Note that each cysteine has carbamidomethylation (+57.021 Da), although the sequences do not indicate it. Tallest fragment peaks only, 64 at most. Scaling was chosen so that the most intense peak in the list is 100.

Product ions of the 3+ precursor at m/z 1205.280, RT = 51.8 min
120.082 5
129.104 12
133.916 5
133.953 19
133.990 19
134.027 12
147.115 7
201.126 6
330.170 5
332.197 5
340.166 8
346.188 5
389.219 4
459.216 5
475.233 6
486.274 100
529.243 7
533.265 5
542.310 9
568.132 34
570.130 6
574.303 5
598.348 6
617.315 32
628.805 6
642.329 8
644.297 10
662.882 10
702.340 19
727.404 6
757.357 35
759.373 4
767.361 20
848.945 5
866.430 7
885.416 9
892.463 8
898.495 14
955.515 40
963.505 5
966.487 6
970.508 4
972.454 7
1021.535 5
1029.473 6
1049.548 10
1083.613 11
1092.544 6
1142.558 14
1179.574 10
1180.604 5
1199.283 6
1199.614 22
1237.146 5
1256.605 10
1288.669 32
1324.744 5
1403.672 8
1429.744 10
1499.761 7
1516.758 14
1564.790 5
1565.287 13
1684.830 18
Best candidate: RNEELDQSGINFIGTGVSGGEEGALKGPAIMPGGQK
Assignment confidence: 90%
PTMs: none
Elemental formula: C153H249N45O54S
Explained intensity: 63%
Order not shown by the fragments: R1-E4, G14-T15, G19-E21, G23-L25, P28-I30, G34-Q35
Annotated peaks: 147.115: y1; 332.197: y3; 389.219: y4; 486.274: y5; 617.315: y6; 898.495: y9; 955.515: y10; 1083.613: y11; 542.310: y11^2+; 662.882: y14^2+; 727.404: y15^2+; 848.945: y18^2+; 892.463: y19^2+; 970.508: y21^2+; 1049.548: y23^2+; 529.243: b4; 642.329: b5; 757.357: b6; 885.416: b7; 972.454: b8; 1029.473: b9; 1142.558: b10; 1256.605: b11; 628.805: b11^2+; 1403.672: b12; 702.340: b12^2+; 1516.758: b13; 866.430: b16^2+; 1564.790: b31^2+; 129.104: y1-H2O; 1199.283: parent-H2O^3+; 1199.614: parent-NH3^3+; 340.166: int(PGGQ); 120.082: imm(F); 1565.287: b31^2+ isotope

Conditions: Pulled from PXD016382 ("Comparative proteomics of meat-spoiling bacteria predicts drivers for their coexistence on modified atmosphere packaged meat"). Sample conditions: material: bacterial cells; medium: meat simulation medium; time: exponential growth phase. The digesting enzyme was trypsin. The fragmentation method was HCD, and the measurements were made on Q Exactive HF-X.